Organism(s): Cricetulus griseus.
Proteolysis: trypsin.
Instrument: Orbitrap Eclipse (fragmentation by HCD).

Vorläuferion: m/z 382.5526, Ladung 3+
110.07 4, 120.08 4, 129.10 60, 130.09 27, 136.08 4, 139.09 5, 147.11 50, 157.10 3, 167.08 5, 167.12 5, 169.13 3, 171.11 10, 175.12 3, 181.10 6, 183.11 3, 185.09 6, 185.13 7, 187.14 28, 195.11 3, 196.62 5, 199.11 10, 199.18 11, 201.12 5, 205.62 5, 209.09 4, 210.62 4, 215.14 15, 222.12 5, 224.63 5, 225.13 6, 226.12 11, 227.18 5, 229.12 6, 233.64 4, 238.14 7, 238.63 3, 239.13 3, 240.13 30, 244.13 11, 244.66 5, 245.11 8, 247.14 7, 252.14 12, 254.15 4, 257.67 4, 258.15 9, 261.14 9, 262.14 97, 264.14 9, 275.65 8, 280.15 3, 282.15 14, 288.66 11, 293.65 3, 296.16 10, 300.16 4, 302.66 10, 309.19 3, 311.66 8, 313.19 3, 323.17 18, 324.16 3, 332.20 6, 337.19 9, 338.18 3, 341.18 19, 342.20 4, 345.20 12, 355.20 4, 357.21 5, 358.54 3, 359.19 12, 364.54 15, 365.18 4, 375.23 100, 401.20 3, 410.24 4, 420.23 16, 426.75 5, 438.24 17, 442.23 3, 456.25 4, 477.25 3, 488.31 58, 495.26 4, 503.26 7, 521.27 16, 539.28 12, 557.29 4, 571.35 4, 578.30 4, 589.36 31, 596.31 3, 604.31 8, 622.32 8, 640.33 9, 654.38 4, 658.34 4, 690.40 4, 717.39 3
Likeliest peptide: EKPTTTLLDK - almost certain, 99%
Mods: none
Formula: C50H88N12O18
Calculated monoisotopic mass: 1144.6340 Da
Precursor error: +1.8 ppm
Explained intensity: 63%
Bonds covered: 8 of 9
Precursor neutral mass: 1144.636 Da
Ion assignments:
ion	m/z
y3	375.23
y2	262.14
y1-18	129.10
y4	488.31
y1	147.11
y5	589.36
b2-18	240.13
internal TL-28	187.14
y1-17	130.09
b4-18	438.24
internal TL	215.14
internal PTT-18	282.15
b5-18	539.28
y2-18	244.13
internal LL-28	199.18
internal PT-28	171.11
internal PT	199.11
b6-18	640.33
b2	258.15
b3-18	337.19
y2-17	245.11
internal PT-18	181.10
internal LD	229.12
internal LL	227.18
y4^2	244.66
internal LD-28	201.12
y3-18	357.21
b4	456.25
internal LLD	342.20
b6	658.34
b5	557.29
internal PTT	300.16
y5-18	571.35
y6	690.40
b3	355.20
internal PTTT	401.20